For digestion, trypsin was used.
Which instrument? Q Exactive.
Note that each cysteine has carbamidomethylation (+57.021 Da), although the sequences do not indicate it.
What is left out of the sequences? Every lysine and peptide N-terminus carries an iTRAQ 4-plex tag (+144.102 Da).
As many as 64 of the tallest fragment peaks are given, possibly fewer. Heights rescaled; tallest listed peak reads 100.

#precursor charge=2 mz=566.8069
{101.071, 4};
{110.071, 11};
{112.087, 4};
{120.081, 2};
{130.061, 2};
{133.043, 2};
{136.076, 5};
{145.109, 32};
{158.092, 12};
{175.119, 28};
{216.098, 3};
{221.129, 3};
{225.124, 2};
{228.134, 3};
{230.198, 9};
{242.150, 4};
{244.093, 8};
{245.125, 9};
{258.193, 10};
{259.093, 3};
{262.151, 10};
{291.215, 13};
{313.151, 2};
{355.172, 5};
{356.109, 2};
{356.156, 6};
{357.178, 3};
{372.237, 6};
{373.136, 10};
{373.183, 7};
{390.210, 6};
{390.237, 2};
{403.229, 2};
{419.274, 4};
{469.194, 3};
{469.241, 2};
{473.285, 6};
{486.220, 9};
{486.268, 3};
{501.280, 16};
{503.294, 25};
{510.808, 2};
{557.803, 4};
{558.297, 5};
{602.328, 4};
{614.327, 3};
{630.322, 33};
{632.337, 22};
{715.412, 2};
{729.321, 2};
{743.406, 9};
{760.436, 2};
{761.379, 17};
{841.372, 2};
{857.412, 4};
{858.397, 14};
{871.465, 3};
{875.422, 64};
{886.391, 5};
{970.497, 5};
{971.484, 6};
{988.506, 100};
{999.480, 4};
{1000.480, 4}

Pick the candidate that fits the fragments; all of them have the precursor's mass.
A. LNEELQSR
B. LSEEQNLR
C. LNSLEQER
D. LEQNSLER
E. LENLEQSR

The answer is LNEELQSR, option A. The matched b and y ions number 13 for A, 3 for B, 5 for C, 3 for D and 9 for E.

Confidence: confident
Fragment ions: 101.071: imm. Q, 112.087: imm. R-NH3, 145.109: cleaved tag, 158.092: y1-NH3, 175.119: y1, 216.098: int(QS), 230.198: a1, 242.150: int(LQ), 244.093: int(NE), 245.125: y2-NH3, 258.193: b1, 259.093: int(EE), 262.151: y2, 372.237: b2, 373.136: int(NEE), 373.183: y3-NH3, 390.210: y3, 473.285: a3, 486.220: int(NEEL), 486.268: y4-NH3, 501.280: b3, 503.294: y4, 557.803: precursor-H2O(2+), 558.297: precursor-NH3(2+), 602.328: a4, 614.327: y5-H2O, 630.322: b4, 632.337: y5, 715.412: a5, 743.406: b5, 761.379: y6, 857.412: y7-H2O, 858.397: y7-NH3, 871.465: b6, 875.422: y7